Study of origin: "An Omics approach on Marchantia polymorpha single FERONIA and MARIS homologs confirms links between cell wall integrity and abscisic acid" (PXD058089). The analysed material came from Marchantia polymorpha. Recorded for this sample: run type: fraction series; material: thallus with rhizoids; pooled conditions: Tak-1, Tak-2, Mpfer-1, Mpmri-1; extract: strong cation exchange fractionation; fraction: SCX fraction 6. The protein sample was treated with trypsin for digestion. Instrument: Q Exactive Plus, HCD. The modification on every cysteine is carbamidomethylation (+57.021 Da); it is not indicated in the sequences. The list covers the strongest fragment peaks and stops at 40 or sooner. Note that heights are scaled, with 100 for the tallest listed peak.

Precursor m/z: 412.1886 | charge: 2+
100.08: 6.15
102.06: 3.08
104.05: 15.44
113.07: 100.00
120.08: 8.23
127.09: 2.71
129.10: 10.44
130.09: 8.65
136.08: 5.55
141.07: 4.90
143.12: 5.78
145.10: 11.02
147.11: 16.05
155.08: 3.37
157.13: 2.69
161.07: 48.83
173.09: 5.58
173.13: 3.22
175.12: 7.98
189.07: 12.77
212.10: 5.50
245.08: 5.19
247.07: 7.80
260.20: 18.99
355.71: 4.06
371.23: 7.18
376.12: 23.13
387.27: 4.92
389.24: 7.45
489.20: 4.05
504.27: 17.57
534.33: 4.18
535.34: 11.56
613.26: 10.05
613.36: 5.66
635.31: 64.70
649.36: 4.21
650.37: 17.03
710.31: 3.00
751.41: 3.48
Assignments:
  102.06 immonium E
  104.05 immonium M
  129.10 y1-H2O
  130.09 y1-NH3
  147.11 y1
  161.07 a2
  189.07 b2
  245.08 internal-DE
  247.07 internal-MD
  260.20 y2
  371.23 y3-H2O
  376.12 internal-MDE
  389.24 y3
  489.20 internal-MDEL
  504.27 y4
  635.31 y5
Sequence: GMMDELK (confident)
Cleavages seen: 5 of 6; Neutral mass: 822.363 Da; Order taken from the database: G1-M2